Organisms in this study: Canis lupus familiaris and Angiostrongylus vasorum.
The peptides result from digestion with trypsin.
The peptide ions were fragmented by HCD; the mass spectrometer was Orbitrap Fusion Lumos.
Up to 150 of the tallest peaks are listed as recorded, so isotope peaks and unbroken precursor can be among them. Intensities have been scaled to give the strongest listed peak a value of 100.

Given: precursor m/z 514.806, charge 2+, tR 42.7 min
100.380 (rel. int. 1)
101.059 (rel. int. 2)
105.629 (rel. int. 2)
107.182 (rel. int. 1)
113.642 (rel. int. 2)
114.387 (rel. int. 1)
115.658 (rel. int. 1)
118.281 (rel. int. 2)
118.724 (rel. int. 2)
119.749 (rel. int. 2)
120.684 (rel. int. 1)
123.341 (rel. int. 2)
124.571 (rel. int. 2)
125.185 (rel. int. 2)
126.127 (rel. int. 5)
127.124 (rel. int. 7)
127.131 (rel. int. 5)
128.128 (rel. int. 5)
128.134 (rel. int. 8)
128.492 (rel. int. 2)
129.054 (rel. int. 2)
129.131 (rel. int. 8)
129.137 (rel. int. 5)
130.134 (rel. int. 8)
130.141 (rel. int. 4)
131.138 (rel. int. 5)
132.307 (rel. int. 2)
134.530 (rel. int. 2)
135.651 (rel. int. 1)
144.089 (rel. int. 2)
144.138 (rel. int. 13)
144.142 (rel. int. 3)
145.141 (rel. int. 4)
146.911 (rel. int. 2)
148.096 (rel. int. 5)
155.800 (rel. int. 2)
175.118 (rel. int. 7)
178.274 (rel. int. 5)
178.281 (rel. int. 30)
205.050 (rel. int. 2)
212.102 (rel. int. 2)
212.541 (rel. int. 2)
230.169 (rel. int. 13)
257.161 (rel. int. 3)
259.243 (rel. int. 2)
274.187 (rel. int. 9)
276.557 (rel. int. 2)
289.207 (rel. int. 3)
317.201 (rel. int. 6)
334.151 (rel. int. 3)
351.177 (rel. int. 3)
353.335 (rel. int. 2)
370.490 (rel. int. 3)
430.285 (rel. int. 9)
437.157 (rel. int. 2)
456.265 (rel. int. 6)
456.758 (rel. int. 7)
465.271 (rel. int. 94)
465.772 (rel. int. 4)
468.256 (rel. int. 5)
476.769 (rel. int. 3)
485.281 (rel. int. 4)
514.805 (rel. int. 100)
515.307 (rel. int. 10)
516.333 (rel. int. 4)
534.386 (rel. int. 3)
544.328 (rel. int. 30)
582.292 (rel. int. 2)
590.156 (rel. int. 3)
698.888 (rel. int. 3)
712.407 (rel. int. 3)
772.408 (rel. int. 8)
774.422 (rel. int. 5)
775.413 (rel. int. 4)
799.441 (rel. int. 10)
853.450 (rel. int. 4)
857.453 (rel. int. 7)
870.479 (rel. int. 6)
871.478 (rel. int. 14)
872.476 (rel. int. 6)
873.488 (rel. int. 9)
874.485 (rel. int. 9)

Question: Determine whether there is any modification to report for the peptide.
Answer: Yes. Modification entry: a TMT 6/10/11-plex tag on the N-terminus.

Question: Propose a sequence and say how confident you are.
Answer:
  [+229.1629]-SLNPNRV | 95%

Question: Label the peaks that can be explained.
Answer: 274.187 (y2 +RV), 485.281 (y4 +PN), 712.407 (y6 +LN), 317.201 (b1 +[+229.1629]-S), 430.285 (b2 +L), 544.328 (b3 +N), 456.265 (b6++ +PNR), 257.161 (y2-NH3), 468.256 (y4-NH3), 582.292 (y5-NH3), 289.207 (a1), 514.805 (prec++), 230.169 (whole tag), 126.127 (reporter), 127.124 (reporter), 127.131 (reporter), 128.128 (reporter), 128.134 (reporter), 129.131 (reporter), 129.137 (reporter), 130.134 (reporter), 130.141 (reporter), 131.138 (reporter), 515.307 (prec++ iso1)